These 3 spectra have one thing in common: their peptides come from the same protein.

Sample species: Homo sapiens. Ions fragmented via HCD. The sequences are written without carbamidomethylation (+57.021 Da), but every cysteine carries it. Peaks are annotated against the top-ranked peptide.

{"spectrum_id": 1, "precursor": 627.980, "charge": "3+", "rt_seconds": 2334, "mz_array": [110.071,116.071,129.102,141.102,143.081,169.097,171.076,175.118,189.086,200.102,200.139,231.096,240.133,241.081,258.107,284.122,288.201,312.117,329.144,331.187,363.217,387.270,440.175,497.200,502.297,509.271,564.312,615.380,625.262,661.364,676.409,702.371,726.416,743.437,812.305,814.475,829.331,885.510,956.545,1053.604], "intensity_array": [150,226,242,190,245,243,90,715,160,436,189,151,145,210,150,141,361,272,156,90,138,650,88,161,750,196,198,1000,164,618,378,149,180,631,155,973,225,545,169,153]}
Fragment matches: 615.380 (y5), 814.475 (y7), 502.297 (y4), 175.118 (y1), 387.270 (y3), 743.437 (y6), 885.510 (y8), 200.102 (internal-AQ), 288.201 (y2), 312.117 (b3-H2O), 143.081 (internal-AA), 169.097 (internal-PA), 829.331 (b8), 241.081 (b2-H2O), 141.102 (internal-PA-CO), 726.416 (y6-NH3), 956.545 (y9), 625.262 (b6-H2O), 497.200 (b5-H2O), 329.144 (internal-EAQ), 812.305 (b8-NH3), 1053.604 (y10), 231.096 (a2), 258.107 (internal-QE), 240.133 (internal-PAA), 284.122 (internal-EGP), 363.217 (y6-H2O 2+), 440.175 (b4-H2O)
ID: EEAQGQEGPAAAQLDVLR
Confidence: firm
Other contenders: -

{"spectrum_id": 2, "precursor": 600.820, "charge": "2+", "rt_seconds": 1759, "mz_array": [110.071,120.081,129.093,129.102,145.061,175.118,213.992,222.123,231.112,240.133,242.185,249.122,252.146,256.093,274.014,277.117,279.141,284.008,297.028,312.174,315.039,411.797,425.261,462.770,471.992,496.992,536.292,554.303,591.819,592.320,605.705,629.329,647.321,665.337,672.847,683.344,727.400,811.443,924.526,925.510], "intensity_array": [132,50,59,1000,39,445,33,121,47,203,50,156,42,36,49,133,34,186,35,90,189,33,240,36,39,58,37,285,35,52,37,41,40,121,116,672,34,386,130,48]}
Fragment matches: 683.344 (y5), 175.118 (y1), 811.443 (y6), 554.303 (y4), 425.261 (y3), 249.122 (a2), 277.117 (b2), 110.071 (imm(H)), 924.526 (y7), 665.337 (y5-H2O), 312.174 (y2), 120.081 (imm(F)), 242.185 (internal-LK), 629.329 (b5-H2O), 536.292 (y8 2+), 462.770 (y7 2+), 591.819 (prec-H2O 2+)
ID: EFLKEELHR
Confidence: firm
Other contenders: -

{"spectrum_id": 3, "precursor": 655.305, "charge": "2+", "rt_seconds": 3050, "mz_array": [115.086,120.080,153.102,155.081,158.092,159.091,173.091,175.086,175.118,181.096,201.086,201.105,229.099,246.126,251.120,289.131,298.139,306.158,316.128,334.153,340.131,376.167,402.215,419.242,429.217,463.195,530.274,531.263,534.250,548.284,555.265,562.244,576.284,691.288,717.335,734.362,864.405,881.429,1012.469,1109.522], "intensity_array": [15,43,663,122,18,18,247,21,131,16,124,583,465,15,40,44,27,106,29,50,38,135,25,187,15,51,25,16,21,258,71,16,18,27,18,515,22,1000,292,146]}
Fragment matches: 881.429 (y6), 201.105 (internal-PM-CO), 734.362 (y5), 229.099 (internal-PM), 1012.469 (y7), 548.284 (y4), 173.091 (a2), 419.242 (y3), 1109.522 (y8), 376.167 (internal-PMF), 175.118 (y1), 201.086 (b2), 306.158 (y2), 555.265 (y8 2+), 463.195 (internal-FWE), 334.153 (internal-FW), 289.131 (y2-NH3), 120.080 (imm(F)), 316.128 (internal-WE), 691.288 (internal-PMFWE), 298.139 (b3), 530.274 (y4-H2O), 402.215 (y3-NH3), 864.405 (y6-NH3), 717.335 (y5-NH3), 158.092 (y1-NH3), 159.091 (imm(W)), 562.244 (internal-PMFW)
ID: AEPMFWEIMR
Confidence: firm
Other contenders: -

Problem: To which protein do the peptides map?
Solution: Guanine nucleotide exchange factor for Rab-3A (RAB3IL1, Q8TBN0).

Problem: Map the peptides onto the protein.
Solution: EEAQGQEGPAAAQLDVLR (46-63), EFLKEELHR (77-85), AEPMFWEIMR (356-365).

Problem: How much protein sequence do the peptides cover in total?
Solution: Residue count: 37 covered of 382 total (10%).